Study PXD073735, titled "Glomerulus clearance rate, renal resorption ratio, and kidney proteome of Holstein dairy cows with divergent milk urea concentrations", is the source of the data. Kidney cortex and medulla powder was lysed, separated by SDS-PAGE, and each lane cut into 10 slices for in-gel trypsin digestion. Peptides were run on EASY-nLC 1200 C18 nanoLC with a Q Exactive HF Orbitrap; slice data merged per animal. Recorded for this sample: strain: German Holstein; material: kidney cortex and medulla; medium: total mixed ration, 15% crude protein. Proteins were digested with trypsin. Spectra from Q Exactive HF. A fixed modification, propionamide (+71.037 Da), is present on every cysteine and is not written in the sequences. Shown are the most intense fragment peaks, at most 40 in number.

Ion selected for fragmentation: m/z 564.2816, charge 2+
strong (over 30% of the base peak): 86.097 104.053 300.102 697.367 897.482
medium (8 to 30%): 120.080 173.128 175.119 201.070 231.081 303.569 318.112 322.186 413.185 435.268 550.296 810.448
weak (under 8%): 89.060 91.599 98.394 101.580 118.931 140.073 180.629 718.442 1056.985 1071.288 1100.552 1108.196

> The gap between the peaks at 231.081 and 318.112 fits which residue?
The two peaks differ by 87.031; this matches serine (S), residue mass 87.032.

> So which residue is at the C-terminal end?
Arginine (R)

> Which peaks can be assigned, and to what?
175.12 -> y1 +R; 322.19 -> y2 +F; 435.27 -> y3 +L; 550.30 -> y4 +D; 697.37 -> y5 +F; 810.45 -> y6 +L; 897.48 -> y7 +S; 231.08 -> b2 +[Acetyl]-GM; 318.11 -> b3 +S; 300.10 -> b3-H2O; 413.19 -> b4-H2O; 86.10 -> Imm-L/I; 104.05 -> Imm-M; 120.08 -> Imm-F

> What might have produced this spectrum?
[Acetyl]-GMSLFDLFR
Assignment confidence: confident